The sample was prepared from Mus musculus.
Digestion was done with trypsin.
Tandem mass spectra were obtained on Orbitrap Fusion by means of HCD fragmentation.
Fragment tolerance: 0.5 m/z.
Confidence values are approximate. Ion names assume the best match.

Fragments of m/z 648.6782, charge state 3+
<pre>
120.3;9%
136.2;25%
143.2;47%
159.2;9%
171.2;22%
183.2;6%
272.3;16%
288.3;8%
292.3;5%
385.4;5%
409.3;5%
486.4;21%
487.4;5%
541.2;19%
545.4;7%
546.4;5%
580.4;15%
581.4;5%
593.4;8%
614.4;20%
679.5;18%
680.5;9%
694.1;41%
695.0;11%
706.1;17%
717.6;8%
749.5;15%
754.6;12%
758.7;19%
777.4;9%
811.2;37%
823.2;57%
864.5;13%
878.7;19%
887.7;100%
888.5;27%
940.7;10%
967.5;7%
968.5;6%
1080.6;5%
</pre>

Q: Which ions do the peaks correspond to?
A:
272.3: y2
385.4: y3
486.4: y4
614.4: y5
777.4: y6
864.5: y7
694.1: y12++
758.7: y13++
823.2: y14++
887.7: y15++
171.2: b2
811.2: b7
967.5: b9
1080.6: b10
541.2: b10++
749.5: y13-H2O++
878.7: y15-H2O++
143.2: a2
136.2: imm Y
487.4: y4 isotope

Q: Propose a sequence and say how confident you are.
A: GLEEEPRGVISYQTLPR, probability 0.99